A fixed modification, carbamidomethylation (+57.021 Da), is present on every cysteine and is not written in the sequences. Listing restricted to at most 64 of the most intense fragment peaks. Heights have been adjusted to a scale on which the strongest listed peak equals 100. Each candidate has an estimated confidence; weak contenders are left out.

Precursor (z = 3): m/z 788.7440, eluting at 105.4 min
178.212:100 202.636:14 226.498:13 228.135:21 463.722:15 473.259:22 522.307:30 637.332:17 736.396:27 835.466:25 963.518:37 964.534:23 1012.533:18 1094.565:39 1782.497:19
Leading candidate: INLNCTQK[GG]ALMQVVDFLSR
Match confidence: probable, 90%
Formula: C101H170N30O31S2
Backbone bonds with an ion: 7 of 18
Precursor neutral mass: 2363.210 Da
Annotation: {"228.14": "b2", "473.26": "y8-H2O 2+", "522.31": "y4", "637.33": "y5", "736.40": "y6", "835.47": "y7", "963.52": "y8", "1094.57": "y9"}

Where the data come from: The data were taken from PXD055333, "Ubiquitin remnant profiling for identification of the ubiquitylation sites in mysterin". The sample was taken from Homo sapiens. Recorded for this sample: strain: HEK293T; material: cells; genotype: mysterin RING finger and RZ finger mutant (H4014N/H4509A) overexpression; extract: K-ε-GG ubiquitin remnant peptide enrichment. The proteins had been digested by trypsin. Run on Orbitrap Fusion Lumos, fragmented with HCD.